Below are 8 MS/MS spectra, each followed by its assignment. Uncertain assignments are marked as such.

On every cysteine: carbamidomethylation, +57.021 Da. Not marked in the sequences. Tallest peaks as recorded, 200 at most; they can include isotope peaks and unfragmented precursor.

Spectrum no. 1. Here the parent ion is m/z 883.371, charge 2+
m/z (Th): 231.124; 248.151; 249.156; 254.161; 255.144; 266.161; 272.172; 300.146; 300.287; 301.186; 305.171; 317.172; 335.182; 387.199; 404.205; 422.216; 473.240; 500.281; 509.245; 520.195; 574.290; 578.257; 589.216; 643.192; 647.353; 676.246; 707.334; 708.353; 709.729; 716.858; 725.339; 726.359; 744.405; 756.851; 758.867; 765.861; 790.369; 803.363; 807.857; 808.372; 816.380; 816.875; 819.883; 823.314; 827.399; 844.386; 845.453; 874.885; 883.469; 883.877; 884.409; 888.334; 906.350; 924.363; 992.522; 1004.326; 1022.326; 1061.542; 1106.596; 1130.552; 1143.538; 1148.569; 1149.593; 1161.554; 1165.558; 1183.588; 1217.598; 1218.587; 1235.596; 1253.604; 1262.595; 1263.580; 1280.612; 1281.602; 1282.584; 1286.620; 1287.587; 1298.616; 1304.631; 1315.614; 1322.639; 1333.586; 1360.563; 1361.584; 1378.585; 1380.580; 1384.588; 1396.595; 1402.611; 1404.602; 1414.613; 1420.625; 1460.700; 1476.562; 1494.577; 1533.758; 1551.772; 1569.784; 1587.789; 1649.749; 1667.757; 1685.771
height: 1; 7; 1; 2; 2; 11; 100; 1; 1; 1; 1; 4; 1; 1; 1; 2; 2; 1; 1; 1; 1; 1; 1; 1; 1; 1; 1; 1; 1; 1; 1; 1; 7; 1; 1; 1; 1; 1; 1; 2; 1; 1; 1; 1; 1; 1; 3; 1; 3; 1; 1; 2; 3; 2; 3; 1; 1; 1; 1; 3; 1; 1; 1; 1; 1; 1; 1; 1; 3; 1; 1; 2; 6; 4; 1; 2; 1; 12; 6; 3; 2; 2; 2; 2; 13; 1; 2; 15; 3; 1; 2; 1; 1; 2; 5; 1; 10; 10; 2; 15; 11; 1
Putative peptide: HKS[+79.9663]SSS[+79.9663]FTPFIDPR
Confidence: 55%
Could also be: HKS[+79.9663]SS[+79.9663]SFTPFIDPR (confidence 35%)
Too few site-determining ions to place the modification firmly.
Protein match: Mitogen-activated protein kinase kinase kinase kinase 4 (MAP4K4, O95819); Taxon: Homo sapiens; Observed mass: 1764.727 Da
Ion assignments, assuming the first:
m/z 272.172: y2
m/z 387.199: y3
m/z 500.281: y4
m/z 647.353: y5
m/z 744.405: y6
m/z 845.453: y7
m/z 992.522: y8
m/z 1333.586: y11
m/z 266.161: b2
m/z 520.195: b4
m/z 1494.577: b12
m/z 254.161: y2-18
m/z 255.144: y2-17
m/z 1061.542: y9-98
m/z 1148.569: y10-98
m/z 1235.596: y11-98
m/z 1402.611: y12-98
m/z 765.861: y13-98(2+)
m/z 248.151: b2-18
m/z 335.182: b3-98
m/z 422.216: b4-98
m/z 509.245: b5-98
m/z 589.216: b5-18
m/z 676.246: b6-98
m/z 823.314: b7-98
m/z 924.363: b8-98
m/z 1004.326: b8-18
m/z 1396.595: b12-98
m/z 1476.562: b12-18
m/z 473.240: internal PFID
m/z 249.156: b2-18 iso1

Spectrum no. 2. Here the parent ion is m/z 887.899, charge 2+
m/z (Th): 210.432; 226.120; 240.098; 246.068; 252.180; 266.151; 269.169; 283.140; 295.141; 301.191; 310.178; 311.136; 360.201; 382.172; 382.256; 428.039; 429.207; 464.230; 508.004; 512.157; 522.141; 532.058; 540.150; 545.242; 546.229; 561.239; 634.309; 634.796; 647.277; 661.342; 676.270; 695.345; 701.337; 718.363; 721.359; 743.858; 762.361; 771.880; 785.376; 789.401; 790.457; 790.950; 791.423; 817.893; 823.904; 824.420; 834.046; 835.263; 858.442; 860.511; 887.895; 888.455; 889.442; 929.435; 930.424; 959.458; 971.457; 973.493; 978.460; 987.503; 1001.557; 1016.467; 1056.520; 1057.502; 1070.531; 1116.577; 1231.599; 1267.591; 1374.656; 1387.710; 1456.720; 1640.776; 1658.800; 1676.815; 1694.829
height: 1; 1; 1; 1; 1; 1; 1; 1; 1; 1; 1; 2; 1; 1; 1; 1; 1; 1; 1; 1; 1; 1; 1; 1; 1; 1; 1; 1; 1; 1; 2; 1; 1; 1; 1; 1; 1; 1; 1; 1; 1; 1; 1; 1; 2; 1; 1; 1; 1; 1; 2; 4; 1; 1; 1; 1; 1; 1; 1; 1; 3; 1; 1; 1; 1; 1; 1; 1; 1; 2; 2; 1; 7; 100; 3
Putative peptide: YGS[+79.9663]RDDLVAGPGFGGAR
Confidence: 90%
Could also be: none in contention
PTMs: phosphorylation on S3; Calculated monoisotopic mass: 1773.7836 Da; Protein match: Palmitoyltransferase ZDHHC8 (ZDHHC8, Q9ULC8); Taxon: Homo sapiens; Observed mass: 1773.783 Da; Order not shown by the fragments: Y1-S3, L7-V8, P11-F13, G14-R17
Ion assignments:
m/z 360.201: y4
m/z 661.342: y7
m/z 718.363: y8
m/z 789.401: y9
m/z 1001.557: y11
m/z 1116.577: y12
m/z 1231.599: y13
m/z 1387.710: y14
m/z 701.337: y8-17
m/z 1456.720: y15-98
m/z 561.239: b5-98
m/z 676.270: b6-98
m/z 959.458: b9-98
m/z 1374.656: b14-98
m/z 887.895: precursor(2+)

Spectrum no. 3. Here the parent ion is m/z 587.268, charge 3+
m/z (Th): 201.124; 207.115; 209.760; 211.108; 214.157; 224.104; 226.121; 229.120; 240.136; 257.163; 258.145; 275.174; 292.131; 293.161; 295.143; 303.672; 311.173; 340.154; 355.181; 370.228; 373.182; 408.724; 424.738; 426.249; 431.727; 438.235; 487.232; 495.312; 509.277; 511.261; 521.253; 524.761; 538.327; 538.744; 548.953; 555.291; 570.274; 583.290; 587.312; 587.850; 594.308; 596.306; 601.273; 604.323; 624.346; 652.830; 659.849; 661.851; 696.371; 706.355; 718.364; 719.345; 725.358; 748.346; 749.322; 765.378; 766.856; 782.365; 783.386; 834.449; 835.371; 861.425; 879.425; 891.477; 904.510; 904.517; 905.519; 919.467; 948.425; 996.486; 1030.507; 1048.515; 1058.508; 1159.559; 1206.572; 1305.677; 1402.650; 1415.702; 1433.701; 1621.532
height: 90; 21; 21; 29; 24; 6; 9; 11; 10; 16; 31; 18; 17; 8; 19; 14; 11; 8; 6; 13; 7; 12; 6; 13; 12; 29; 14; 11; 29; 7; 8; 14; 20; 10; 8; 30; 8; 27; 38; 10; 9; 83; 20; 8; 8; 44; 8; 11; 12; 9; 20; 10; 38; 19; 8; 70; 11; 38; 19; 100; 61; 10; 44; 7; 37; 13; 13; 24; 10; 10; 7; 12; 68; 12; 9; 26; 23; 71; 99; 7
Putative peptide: EVESRLS[+79.9663]PGESAYQK
Confidence: 95%
Could also be: EVES[+79.9663]RLSPGESAYQK (confidence 5%)
Too few site-determining ions to place the modification firmly.
PTMs: phosphorylation on S7; Calculated monoisotopic mass: 1758.7826 Da; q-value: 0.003; Protein match: Phostensin (PPP1R18, Q6NYC8); Taxon: Homo sapiens; Observed mass: 1758.782 Da; Order not shown by the fragments: E1-V2, S4-S7, Q14-K15
Ion assignments, assuming the first:
m/z 275.174: y2
m/z 438.235: y3
m/z 509.277: y4
m/z 596.306: y5
m/z 725.358: y6
m/z 782.365: y7
m/z 879.425: y8
m/z 1402.650: y12
m/z 229.120: b2
m/z 257.163: y2-18
m/z 258.145: y2-17
m/z 861.425: y8-18
m/z 652.830: y12-98(2+)
m/z 1433.701: y13-98
m/z 211.108: b2-18
m/z 340.154: b3-18
m/z 583.290: b5-18
m/z 696.371: b6-18
m/z 783.386: b7-98
m/z 201.124: a2
m/z 292.131: internal YQ
m/z 373.182: internal ESR

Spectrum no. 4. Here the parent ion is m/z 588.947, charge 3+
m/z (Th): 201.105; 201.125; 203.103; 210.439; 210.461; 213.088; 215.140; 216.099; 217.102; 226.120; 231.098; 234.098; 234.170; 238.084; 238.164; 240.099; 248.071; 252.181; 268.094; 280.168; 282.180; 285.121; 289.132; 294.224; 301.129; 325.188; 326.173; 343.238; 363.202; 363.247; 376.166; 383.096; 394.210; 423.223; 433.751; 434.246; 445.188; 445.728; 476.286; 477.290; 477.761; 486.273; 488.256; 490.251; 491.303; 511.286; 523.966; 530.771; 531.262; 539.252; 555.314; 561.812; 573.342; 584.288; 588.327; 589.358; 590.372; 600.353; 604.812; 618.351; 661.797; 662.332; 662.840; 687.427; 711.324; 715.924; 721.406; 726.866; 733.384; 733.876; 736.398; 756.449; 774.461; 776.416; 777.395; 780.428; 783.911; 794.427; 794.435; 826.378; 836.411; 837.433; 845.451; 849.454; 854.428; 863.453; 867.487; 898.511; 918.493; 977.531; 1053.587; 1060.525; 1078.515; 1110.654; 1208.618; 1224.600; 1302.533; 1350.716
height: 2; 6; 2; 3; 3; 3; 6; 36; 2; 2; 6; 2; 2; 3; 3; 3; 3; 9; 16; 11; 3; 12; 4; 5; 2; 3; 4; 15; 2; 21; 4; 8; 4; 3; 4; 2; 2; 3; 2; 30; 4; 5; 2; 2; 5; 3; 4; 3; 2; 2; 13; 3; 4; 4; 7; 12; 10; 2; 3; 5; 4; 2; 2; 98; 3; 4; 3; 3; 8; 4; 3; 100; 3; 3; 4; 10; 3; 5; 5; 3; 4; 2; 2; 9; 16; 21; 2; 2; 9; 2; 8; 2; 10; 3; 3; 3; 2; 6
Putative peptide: ITEVSCKS[+79.9663]PQPDPVK
Confidence: 75%
Could also be: ITEVS[+79.9663]CKSPQPDPVK (confidence 15%)
Too few site-determining ions to place the modification firmly.
Protein match: Proliferation marker protein Ki-67 (MKI67, P46013); Taxon: Homo sapiens; Observed mass: 1763.819 Da
Ion assignments, assuming the first:
m/z 343.238: y3
m/z 555.314: y5
m/z 780.428: y7
m/z 661.797: y11(2+)
m/z 711.324: y12(2+)
m/z 826.378: y14(2+)
m/z 215.140: b2
m/z 849.454: y8-98
m/z 1224.600: y11-98
m/z 726.866: y13-98(2+)
m/z 777.395: y14-98(2+)
m/z 326.173: b3-18

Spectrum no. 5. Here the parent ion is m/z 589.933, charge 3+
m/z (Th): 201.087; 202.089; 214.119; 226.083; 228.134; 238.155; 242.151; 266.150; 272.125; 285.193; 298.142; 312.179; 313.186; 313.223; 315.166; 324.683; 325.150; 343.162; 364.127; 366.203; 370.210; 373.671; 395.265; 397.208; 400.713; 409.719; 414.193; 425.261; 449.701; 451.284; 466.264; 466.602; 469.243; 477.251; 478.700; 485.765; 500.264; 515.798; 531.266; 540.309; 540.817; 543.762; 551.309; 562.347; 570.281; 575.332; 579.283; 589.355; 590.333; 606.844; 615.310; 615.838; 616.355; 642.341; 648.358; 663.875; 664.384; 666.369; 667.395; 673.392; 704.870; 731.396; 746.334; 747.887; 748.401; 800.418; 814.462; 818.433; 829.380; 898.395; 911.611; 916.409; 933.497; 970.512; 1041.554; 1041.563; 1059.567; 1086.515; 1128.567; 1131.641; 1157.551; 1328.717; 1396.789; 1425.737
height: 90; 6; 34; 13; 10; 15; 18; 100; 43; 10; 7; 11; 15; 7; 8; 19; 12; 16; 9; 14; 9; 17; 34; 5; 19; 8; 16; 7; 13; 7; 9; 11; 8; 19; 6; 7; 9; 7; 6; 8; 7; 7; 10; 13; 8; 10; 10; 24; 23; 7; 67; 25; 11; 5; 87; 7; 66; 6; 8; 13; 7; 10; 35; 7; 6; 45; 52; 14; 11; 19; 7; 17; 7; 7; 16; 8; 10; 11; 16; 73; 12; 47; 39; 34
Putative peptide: AEAAAVAGLST[+79.9663]PGS[+79.9663]LHR
Confidence: 75%
Could also be: AEAAAVAGLS[+79.9663]TPGS[+79.9663]LHR (confidence 20%)
Too few site-determining ions to place the modification firmly.
Protein match: Arf-GAP with GTPase, ANK repeat and PH domain-containing protein 2 (AGAP2, Q99490); Taxon: Homo sapiens; Observed mass: 1766.777 Da
Ion assignments, assuming the first:
m/z 312.179: y2
m/z 425.261: y3
m/z 325.150: y5(2+)
m/z 746.334: y6
m/z 373.671: y6(2+)
m/z 201.087: b2
m/z 272.125: b3
m/z 343.162: b4
m/z 414.193: b5
m/z 551.309: y5-98
m/z 648.358: y6-98
m/z 324.683: y6-98(2+)
m/z 829.380: y7-98
m/z 916.409: y8-98
m/z 1086.515: y10-98
m/z 543.762: y10-98(2+)
m/z 1157.551: y11-98
m/z 579.283: y11-98(2+)
m/z 315.166: a4
m/z 214.119: internal AAA
m/z 228.134: internal VAG
m/z 242.151: internal AAV
m/z 313.186: internal AAAV
m/z 202.089: b2 iso1

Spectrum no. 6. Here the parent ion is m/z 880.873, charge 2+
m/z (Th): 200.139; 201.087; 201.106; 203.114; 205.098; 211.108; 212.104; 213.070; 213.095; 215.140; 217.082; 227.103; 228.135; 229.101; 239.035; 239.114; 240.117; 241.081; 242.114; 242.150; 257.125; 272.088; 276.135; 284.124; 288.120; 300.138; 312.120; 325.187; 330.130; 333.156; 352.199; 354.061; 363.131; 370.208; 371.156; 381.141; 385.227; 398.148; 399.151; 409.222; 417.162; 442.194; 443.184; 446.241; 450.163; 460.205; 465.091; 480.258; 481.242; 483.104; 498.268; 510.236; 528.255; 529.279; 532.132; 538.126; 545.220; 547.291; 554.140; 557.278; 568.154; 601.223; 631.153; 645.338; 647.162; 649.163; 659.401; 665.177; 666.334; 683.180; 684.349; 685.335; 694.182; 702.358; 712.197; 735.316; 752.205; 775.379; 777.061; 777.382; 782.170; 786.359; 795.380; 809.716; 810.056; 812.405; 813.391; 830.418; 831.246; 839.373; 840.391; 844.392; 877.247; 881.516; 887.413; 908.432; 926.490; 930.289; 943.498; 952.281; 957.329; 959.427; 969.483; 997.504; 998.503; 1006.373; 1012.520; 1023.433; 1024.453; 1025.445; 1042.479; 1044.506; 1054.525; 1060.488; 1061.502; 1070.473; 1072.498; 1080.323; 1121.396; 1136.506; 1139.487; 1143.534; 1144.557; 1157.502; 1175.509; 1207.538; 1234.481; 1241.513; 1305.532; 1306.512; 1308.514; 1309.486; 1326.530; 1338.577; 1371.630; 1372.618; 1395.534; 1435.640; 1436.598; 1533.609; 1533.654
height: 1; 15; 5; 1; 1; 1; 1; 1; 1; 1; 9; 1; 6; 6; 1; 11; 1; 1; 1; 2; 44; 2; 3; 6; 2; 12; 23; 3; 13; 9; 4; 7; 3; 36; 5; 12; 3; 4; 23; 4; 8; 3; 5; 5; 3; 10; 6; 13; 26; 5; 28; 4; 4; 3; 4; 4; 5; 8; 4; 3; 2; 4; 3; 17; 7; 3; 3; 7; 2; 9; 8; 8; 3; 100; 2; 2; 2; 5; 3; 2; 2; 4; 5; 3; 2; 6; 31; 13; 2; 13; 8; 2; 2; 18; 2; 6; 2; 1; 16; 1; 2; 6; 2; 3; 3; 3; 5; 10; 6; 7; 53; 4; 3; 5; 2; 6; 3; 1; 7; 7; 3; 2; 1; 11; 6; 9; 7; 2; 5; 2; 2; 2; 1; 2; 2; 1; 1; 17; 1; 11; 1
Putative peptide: LNPMAIDS[+79.9663]PAM[+15.9949]DFSR
Confidence: 90%
Could also be: none in contention
PTMs: phosphorylation on S8 and oxidation on M11; Calculated monoisotopic mass: 1759.7311 Da; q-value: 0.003; Protein match: B-cell lymphoma/leukemia 11B (BCL11B, Q9C0K0); Taxon: Homo sapiens; Observed mass: 1759.731 Da; Order not shown by the fragments: L1-N2, P9-D12, F13-R15
Ion assignments:
m/z 409.222: y3
m/z 839.373: y7
m/z 1006.373: y8
m/z 1121.396: y9
m/z 1234.481: y10
m/z 1305.532: y11
m/z 1533.609: y13
m/z 228.135: b2
m/z 325.187: b3
m/z 775.379: y7-64
m/z 1023.433: y9-98
m/z 1136.506: y10-98
m/z 1207.538: y11-98
m/z 1241.513: y11-64
m/z 1338.577: y12-98
m/z 1435.640: y13-98
m/z 211.108: b2-17
m/z 510.236: b5-17
m/z 200.139: a2
m/z 840.391: y7 iso1
m/z 1024.453: y9-98 iso1
m/z 1025.445: y9-98 iso2

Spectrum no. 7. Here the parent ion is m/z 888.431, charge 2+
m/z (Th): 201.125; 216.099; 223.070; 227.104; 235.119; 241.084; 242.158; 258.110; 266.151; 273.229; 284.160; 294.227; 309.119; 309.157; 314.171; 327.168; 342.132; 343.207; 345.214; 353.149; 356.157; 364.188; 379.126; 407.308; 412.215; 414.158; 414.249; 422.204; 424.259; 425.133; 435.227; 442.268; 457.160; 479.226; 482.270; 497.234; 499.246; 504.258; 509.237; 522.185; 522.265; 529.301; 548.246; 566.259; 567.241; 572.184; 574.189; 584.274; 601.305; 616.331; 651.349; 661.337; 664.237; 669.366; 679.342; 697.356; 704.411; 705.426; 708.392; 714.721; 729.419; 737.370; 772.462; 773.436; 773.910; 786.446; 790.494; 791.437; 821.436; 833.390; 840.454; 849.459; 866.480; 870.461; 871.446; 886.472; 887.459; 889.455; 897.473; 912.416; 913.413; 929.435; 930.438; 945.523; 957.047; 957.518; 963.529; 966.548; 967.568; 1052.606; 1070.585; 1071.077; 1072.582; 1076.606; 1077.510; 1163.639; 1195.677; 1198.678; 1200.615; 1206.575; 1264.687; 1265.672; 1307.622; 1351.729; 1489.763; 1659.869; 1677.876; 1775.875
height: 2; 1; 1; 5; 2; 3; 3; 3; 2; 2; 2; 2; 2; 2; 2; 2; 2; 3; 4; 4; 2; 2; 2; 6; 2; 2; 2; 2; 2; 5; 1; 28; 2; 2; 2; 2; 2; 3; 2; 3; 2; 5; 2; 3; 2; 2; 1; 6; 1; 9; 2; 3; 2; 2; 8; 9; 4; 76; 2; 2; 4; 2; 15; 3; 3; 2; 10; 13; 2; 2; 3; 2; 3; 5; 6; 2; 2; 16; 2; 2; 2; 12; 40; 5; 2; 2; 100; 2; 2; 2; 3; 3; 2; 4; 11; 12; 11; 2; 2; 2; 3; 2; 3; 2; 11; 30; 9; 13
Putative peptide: LGSS[+79.9663]STSIPHLSSPPTK
Confidence: 55%
Could also be: LGS[+79.9663]SSTSIPHLSSPPTK (confidence 45%)
Too few site-determining ions to place the modification firmly.
Protein match: Transient receptor potential cation channel subfamily M member 7 (TRPM7, Q96QT4); Taxon: Homo sapiens; Observed mass: 1774.847 Da
Ion assignments, assuming the first:
m/z 345.214: y3
m/z 442.268: y4
m/z 529.301: y5
m/z 616.331: y6
m/z 729.419: y7
m/z 866.480: y8
m/z 963.529: y9
m/z 482.270: y9(2+)
m/z 1076.606: y10
m/z 1163.639: y11
m/z 1264.687: y12
m/z 1351.729: y13
m/z 424.259: y4-18
m/z 849.459: y8-17
m/z 945.523: y9-18
m/z 327.168: b4-98
m/z 1775.875: precursor
m/z 522.265: internal PHLSS
m/z 1265.672: y12 iso1

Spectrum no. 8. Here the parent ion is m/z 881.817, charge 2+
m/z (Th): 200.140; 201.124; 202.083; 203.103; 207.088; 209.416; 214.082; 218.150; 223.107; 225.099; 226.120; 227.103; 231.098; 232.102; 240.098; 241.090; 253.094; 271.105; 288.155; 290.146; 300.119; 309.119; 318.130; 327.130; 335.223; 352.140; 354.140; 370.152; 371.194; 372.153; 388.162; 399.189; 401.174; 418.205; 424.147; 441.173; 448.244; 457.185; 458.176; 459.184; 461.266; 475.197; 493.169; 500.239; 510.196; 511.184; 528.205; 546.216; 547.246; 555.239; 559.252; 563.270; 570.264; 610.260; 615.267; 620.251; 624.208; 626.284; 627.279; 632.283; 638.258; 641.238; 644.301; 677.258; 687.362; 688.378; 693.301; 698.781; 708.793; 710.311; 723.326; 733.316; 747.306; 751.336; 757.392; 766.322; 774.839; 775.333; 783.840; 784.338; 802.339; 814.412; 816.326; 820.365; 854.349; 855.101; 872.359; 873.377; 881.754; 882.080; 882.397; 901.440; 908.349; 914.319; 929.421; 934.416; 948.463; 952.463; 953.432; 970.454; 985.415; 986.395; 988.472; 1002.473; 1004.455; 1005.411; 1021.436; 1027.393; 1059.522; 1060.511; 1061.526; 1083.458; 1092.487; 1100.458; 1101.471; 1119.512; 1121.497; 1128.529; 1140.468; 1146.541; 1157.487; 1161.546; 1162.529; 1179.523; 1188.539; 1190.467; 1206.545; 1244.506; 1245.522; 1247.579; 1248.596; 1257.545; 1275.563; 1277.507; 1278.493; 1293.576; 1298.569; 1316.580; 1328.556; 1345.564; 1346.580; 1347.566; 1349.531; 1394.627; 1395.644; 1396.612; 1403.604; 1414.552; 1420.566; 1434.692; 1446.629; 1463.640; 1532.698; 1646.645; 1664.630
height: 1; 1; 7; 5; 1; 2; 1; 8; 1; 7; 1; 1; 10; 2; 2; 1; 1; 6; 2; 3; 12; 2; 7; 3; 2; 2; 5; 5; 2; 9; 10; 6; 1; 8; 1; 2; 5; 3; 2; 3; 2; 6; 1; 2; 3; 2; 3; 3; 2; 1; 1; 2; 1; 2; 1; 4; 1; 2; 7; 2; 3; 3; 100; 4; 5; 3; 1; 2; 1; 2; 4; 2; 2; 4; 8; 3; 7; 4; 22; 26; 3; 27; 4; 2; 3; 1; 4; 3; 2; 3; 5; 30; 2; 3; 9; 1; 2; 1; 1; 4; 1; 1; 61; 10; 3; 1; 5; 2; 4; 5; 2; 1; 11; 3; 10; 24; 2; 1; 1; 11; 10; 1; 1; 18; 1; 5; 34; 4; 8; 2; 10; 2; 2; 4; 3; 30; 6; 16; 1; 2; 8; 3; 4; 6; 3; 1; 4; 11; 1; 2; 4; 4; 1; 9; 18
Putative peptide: YSHSYLS[+79.9663]DSDT[+79.9663]EAK
Confidence: 45%
Could also be: YSHSYLS[+79.9663]DS[+79.9663]DTEAK (confidence 40%)
Too few site-determining ions to place the modification firmly.
Protein match: Unconventional myosin-XVIIIa (MYO18A, Q92614); Taxon: Homo sapiens; Observed mass: 1761.619 Da
Ion assignments, assuming the first:
m/z 218.150: y2
m/z 528.205: y4
m/z 388.162: b3
m/z 475.197: b4
m/z 638.258: b5
m/z 751.336: b6
m/z 200.140: y2-18
m/z 201.124: y2-17
m/z 510.196: y4-18
m/z 511.184: y4-17
m/z 632.283: y6-98
m/z 747.306: y7-98
m/z 914.319: y8-98
m/z 1027.393: y9-98
m/z 1190.467: y10-98
m/z 1277.507: y11-98
m/z 1414.552: y12-98
m/z 370.152: b3-18
m/z 457.185: b4-18
m/z 620.251: b5-18
m/z 820.365: b7-98
m/z 223.107: a2
m/z 610.260: a5
m/z 1278.493: y11-98 iso1

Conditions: Derived from Homo sapiens. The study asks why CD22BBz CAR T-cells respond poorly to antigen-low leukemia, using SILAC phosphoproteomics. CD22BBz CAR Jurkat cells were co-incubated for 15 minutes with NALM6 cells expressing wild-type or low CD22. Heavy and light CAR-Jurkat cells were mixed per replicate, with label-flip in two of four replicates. Cleavage enzyme: trypsin. Which instrument? Q Exactive HF-X. The peak lists were processed by MaxQuant, which moves fragments of known charge to their 1+ m/z.